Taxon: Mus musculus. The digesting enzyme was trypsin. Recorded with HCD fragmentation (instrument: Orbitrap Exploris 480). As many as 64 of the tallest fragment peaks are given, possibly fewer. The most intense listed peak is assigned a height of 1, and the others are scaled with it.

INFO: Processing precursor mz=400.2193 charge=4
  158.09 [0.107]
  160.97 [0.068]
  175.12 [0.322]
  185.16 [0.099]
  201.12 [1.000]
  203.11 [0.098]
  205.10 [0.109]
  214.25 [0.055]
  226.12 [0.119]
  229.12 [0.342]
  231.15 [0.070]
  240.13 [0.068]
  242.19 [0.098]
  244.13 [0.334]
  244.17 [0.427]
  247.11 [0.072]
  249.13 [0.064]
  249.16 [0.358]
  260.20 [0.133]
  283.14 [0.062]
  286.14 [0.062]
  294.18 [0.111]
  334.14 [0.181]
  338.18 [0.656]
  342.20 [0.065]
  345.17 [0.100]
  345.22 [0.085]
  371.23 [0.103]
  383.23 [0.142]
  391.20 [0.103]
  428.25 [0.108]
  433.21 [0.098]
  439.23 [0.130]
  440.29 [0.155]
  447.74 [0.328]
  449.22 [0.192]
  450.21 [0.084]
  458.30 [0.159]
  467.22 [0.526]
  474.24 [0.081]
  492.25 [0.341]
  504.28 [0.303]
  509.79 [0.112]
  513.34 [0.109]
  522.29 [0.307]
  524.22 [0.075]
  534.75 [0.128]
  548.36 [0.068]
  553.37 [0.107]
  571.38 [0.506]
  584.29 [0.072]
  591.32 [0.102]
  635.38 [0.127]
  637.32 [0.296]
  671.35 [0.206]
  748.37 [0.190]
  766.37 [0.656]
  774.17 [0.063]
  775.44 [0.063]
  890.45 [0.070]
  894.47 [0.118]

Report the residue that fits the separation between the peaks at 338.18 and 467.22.
The two peaks differ by 129.04; this matches glutamate (E), residue mass 129.04.

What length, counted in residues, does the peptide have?
It has 13 residues.

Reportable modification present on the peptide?
No reportable modification.

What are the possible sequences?
KDTFVLKEGIEYR 99%

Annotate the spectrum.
{"y1-17": 158.09, "y1": 175.12, "b2-18": 226.12, "int. LK": 242.19, "b2": 244.13, "y2": 338.18, "b3": 345.17, "int. LKE": 371.23, "y7-17(2+)": 439.23, "y7(2+)": 447.74, "y3-18": 449.22, "y3-17": 450.21, "y3": 467.22, "b4-18": 474.24, "b4": 492.25, "y8(2+)": 504.28, "b9(2+)": 509.79, "b5": 591.32, "y5": 637.32, "y6-18": 748.37, "y6": 766.37, "y7": 894.47}

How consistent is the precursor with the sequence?
Referenced to the computed m/z of 400.2201, the error is -1.9 ppm.